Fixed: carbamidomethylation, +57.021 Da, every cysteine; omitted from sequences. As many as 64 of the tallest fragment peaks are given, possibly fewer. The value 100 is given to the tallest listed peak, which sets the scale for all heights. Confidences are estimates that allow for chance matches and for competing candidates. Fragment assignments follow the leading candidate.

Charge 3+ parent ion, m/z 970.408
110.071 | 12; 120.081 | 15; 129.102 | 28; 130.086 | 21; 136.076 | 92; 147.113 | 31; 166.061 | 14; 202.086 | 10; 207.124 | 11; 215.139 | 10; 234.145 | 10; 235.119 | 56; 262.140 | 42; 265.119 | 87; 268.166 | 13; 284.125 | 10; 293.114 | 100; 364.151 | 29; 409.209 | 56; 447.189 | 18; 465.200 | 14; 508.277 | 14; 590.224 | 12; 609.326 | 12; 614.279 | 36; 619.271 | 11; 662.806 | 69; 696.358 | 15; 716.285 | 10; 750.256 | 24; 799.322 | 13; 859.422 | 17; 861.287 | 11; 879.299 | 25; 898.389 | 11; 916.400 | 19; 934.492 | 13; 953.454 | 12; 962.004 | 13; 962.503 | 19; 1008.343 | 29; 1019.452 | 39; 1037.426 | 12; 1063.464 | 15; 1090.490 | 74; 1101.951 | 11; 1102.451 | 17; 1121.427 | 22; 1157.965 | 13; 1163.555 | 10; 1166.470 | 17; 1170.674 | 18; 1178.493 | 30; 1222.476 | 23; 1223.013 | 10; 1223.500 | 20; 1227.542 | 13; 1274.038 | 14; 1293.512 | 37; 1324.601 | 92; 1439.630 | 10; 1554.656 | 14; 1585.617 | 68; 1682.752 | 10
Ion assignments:
110.071  imm H
120.081  imm F
129.102  y_1-H2O
130.086  y_1-NH3
136.076  imm Y
147.113  y_1
207.124  int(PH-CO)
215.139  int(TL)
235.119  int(PH)
262.140  y_2
265.119  a_2
293.114  b_2
364.151  b_3
409.209  y_3
447.189  b_4-H2O
465.200  b_4
508.277  y_4
609.326  y_5
614.279  y_10 2+
662.806  y_11 2+
696.358  y_6
716.285  int(PHACYS)
859.422  y_7
1019.452  y_8
1037.426  y_17 2+
1090.490  y_9
1101.951  y_18 2+
1102.451  y_18 2+ isotope
1157.965  y_19-NH3 2+
1166.470  y_19 2+
1223.013  y_20 2+
1223.500  y_20 2+ isotope
1227.542  y_10
1324.601  y_11
1439.630  y_12
1554.656  y_13
1585.617  b_13
1682.752  y_14
Candidate sequences:
1. YEATLEECCAKDDPHACYSTVFDK (firm, 99%)
Mods: only the fixed ones; Elemental formula: C123H181N31O45S3; Calculated monoisotopic mass: 2908.1990 Da; Bond coverage: 20 of 23; Precursor neutral mass: 2908.202 Da; Residues whose order the peaks leave open: Y1-E2, C8-A10

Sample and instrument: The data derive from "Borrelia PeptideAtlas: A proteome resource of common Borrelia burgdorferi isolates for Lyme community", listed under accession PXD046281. Source organism: Borreliella burgdorferi.